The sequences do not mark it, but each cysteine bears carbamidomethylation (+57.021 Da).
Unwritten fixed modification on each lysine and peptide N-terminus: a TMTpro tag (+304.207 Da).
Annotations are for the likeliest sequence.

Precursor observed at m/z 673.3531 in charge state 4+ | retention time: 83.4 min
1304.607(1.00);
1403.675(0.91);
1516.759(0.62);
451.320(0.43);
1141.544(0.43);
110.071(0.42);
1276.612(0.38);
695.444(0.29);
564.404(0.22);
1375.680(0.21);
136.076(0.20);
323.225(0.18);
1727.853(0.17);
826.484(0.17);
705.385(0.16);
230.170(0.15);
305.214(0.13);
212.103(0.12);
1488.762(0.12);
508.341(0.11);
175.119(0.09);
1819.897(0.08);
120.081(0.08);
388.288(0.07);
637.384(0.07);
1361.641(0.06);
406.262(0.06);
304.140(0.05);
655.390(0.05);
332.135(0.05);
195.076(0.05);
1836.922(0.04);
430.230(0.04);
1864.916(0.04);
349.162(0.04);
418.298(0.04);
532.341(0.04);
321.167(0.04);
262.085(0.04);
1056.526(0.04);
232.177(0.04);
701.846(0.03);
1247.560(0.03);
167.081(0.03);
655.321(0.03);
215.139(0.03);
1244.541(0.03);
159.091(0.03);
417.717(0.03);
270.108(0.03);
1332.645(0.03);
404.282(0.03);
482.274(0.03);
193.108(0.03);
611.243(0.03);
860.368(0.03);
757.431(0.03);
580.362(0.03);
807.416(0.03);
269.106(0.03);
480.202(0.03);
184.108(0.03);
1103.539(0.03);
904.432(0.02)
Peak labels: 451.320 = y1 +K, 564.404 = y2 +L, 695.444 = y3 +M, 826.484 = y4 +M, 482.274 = y5++ +H, 705.385 = b3 +RED, 417.717 = b4++ +E, 1141.544 = b7 +SYG, 1304.607 = b8 +Y, 1403.675 = b9 +V, 1516.759 = b10 +L, 807.416 = b11++ +P, 1727.853 = b12 +N, 1864.916 = b13 +H, 904.432 = b5-NH3, 1276.612 = a8, 1375.680 = a9, 1488.762 = a10, 1836.922 = a13, 184.108 = int PN-CO, 212.103 = int PN, 269.106 = int HM, 349.162 = int PNH, 480.202 = int PNHM, 611.243 = int PNHMM, 110.071 = H immonium, 136.076 = Y immonium, 305.214 = tag ion
Assignment: REDESYGYVLPNHMMLK, probability 99%
Mods: only the fixed ones
Chemical formula: C107[13C]14H190N26[15N]4O34S2
Calculated monoisotopic mass: 2689.3853 Da
Error: -0.8 ppm
Matched intensity: 77%
Backbone bonds with an ion: 12 of 16
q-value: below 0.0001
Protein's organism: Mus musculus
Residues whose order the peaks leave open: R1-D3, S5-G7

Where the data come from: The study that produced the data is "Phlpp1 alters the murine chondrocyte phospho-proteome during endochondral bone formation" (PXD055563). The analysed material came from Mus musculus. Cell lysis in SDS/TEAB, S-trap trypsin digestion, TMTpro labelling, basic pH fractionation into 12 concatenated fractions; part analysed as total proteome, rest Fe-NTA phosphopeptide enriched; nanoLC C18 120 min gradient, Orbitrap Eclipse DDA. Conditions of this sample: material: chondrocytes; extract: total protein (unenriched); fraction: 06. Protease used: trypsin.